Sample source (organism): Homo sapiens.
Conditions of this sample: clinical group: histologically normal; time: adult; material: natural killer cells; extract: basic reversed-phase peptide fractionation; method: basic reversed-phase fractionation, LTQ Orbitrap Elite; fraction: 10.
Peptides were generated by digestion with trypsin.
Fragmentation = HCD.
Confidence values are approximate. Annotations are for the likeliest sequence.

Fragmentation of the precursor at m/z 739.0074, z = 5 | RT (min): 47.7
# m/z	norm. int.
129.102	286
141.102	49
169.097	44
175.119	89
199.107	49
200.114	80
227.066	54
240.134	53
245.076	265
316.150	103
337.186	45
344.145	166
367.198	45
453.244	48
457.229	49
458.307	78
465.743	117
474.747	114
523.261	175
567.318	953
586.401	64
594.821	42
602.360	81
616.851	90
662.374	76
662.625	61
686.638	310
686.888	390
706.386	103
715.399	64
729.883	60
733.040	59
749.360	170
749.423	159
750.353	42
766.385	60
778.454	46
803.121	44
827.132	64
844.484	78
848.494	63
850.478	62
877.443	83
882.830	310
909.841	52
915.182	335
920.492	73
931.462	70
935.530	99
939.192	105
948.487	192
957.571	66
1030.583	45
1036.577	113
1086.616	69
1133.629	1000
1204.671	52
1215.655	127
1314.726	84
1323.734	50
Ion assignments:
| m/z | ion |
|---|---|
| 175.119 | y1 |
| 458.307 | y4 |
| 586.401 | y5 |
| 844.484 | y7 |
| 957.571 | y8 |
| 1086.616 | y9 |
| 1215.655 | y10 |
| 1314.726 | y11 |
| 778.454 | y13++ |
| 803.121 | y21+++ |
| 850.478 | y23+++ |
| 1323.734 | y24++ |
| 882.830 | y24+++ |
| 915.182 | y25+++ |
| 200.114 | b1 |
| 523.261 | b4 |
| 749.360 | b6 |
| 877.443 | b7 |
| 948.487 | b8 |
| 474.747 | b8++ |
| 931.462 | b8-NH3 |
| 465.743 | b8-H2O++ |
| 920.492 | a8 |
| 240.134 | internal PAA |
| 337.186 | internal APPA |
Call: [Carbamyl]-RPPEPEKAPPAAPTRPSALELKVEELEEKGLIR, 99%
Modified residues: carbamylation on the N-terminus
Chemical formula: C163H272N46O51
Intensity explained: 34%
Backbone bonds with an ion: 17 of 32
Source protein: Formin-like protein 1 (FMNL1, O95466)
Location: 458-490
Protein's organism: Homo sapiens
Precursor neutral mass: 3690.001 Da